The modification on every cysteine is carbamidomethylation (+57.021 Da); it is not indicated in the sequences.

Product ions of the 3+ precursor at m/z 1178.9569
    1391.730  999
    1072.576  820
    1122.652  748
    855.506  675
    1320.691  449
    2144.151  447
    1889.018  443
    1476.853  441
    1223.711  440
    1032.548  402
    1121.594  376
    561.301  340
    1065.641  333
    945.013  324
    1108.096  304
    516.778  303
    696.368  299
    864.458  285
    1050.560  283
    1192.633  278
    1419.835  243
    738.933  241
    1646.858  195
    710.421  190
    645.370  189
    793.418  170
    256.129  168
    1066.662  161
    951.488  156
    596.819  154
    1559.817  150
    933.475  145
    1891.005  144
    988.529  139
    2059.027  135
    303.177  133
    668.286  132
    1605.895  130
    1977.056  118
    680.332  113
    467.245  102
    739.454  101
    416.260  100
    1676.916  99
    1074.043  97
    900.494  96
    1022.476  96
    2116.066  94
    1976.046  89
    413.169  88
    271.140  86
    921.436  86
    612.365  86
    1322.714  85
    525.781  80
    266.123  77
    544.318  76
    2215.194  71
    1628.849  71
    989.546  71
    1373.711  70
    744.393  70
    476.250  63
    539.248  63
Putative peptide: HQTIAELASVAAQAPASPDAEGPVTGPLPLTQIQR
Certainty: secure
Modifications: none
Formula: C154H252N44O51
Explained intensity: 91%
Measured neutral mass: 3533.849 Da
Stretches of unproven order: H1-Q2, T3-E6, P15-A16, P18-D19, P23-V24, P27-L28, P29-L30, Q34-R35
Marked peaks: 1391.730 b14 | 1072.576 y21^2 | 1122.652 y10 | 855.506 y7 | 1320.691 b13 | 2144.151 y21 | 1889.018 y18 | 1476.853 y14 | 1223.711 y11 | 1032.548 b10-18 | 1121.594 b11 | 561.301 b11^2 | 1065.641 y9 | 945.013 y18^2 | 1108.096 y22^2 | 516.778 b10-18^2 | 696.368 b14^2 | 864.458 b8 | 1050.560 b10 | 1192.633 b12 | 1419.835 y13 | 738.933 y14^2 | 1646.858 b17 | 710.421 y13^2 | 645.370 y5 | 793.418 b7 | 256.129 internal PAS | 951.488 b9 | 596.819 b12^2 | 1559.817 b16 | 933.475 b9-18 | 988.529 y19^2 | 2059.027 b21 | 303.177 y2 | 1605.895 y15 | 1977.056 y19+i | 680.332 b6 | 467.245 b9-18^2 | 416.260 y3 | 1676.916 y16 | 1976.046 y19 | 413.169 internal PDAE | 271.140 internal AAQ | 612.365 y11^2 | 525.781 b10^2 | 266.123 b2 | 544.318 y4 | 2215.194 y22 | 1628.849 b17-18 | 1373.711 b14-18 | 476.250 b9^2 | 539.248 internal PASPDA

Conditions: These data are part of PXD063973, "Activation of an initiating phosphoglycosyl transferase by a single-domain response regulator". Sample origin: Myxococcus xanthus DK 1622. Recorded for this sample: strain: DK1622 background; material: cells. Cleaved with trypsin. Which instrument and fragmentation? Orbitrap Exploris 480 and HCD.